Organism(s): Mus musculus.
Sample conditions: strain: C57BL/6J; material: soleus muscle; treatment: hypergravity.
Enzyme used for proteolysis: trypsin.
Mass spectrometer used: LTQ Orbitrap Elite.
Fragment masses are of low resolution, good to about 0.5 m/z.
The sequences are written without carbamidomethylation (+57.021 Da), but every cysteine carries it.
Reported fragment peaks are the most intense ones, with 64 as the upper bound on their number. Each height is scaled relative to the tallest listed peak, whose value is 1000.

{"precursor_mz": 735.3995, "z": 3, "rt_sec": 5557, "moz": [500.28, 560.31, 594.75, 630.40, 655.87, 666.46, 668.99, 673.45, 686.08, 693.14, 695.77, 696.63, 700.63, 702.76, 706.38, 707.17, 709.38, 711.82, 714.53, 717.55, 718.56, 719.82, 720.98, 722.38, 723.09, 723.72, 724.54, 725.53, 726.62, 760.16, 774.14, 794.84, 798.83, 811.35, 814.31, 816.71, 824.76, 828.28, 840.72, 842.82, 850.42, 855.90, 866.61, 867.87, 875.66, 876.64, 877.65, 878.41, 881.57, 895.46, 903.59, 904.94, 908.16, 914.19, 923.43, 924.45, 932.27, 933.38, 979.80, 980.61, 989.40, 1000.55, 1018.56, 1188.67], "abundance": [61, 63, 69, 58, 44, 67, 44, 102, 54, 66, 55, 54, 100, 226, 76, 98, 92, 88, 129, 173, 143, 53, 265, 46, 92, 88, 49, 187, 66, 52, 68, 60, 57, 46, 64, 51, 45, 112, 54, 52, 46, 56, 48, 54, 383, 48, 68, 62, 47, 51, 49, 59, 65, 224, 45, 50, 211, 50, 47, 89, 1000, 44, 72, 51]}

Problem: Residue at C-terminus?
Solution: Lysine, i.e. K.

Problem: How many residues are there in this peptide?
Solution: The peptide is 20 residues long.

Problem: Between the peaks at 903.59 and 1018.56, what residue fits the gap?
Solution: A difference of 114.97 is observed; it matches aspartate (D), residue mass 115.03.

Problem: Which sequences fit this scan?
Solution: VKNLTEEMAGLDETIAKLTK [confident, 99%]

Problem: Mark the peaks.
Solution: 560.31 [y5+], 673.45 [y6+ +I], 903.59 [y8+ +ET], 1018.56 [y9+ +D], 1188.67 [y11+ +GL], 630.40 [y12++ +A], 875.66 [y16++], 932.27 [y17++ +L], 989.40 [y18++ +N], 702.76 [y19+++ +K], 1000.55 [y9-H2O+], 707.17 [b13-H2O++ or b13-NH3++]

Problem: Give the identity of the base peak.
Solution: The peak at m/z 989.40 is the ion y18++, which here means the last 18 residues (NLTEEMAGLDETIAKLTK), charge 2+.

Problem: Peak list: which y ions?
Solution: y5, y6, y8, y9, y11, y12, y16, y17, y18 and y19.

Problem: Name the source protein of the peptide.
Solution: Myosin-2 (Myh2, G3UW82), residues 982 to 1001; the same sequence is also encoded elsewhere (other genes: 2).

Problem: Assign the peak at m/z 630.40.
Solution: m/z 630.40 is y12++: the last 12 residues (AGLDETIAKLTK), charge 2+.